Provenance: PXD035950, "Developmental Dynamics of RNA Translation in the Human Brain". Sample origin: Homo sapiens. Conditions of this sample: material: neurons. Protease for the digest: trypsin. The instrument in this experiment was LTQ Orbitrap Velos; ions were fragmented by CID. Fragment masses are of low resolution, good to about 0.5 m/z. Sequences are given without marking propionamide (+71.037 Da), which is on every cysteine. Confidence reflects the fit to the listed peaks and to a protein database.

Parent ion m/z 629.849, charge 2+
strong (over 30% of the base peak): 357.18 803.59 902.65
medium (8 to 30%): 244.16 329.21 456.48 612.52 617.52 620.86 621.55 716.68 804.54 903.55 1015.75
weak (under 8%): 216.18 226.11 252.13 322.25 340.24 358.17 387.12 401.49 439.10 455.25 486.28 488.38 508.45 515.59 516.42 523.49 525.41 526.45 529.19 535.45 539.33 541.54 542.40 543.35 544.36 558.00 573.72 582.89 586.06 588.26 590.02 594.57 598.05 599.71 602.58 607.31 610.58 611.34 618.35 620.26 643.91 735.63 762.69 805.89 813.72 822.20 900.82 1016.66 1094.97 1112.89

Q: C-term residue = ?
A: That is lysine (K).

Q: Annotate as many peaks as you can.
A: a2 = 216.18, b2-H2O = 226.11, b2 = 244.16, a3 = 329.21, b3-NH3 = 340.24, b3 = 357.18, b3 M+1 = 358.17, b4 = 456.48, y4 = 488.38, y9++ = 508.45, b5-H2O = 525.41, b5 = 543.35, b5 M+1 = 544.36, y5 = 617.52, y5 M+1 = 618.35, prec-H2O++ = 620.86, y6 = 716.68, y7 = 803.59, y7 M+1 = 804.54, y8 = 902.65, y8 M+1 = 903.55, y9 = 1015.75, y9 M+1 = 1016.66

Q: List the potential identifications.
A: NELVSVEDLLK
Conf.: almost certain

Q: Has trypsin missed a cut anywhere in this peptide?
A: The peptide contains none.

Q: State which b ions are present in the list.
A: b2, b3, b4 and b5.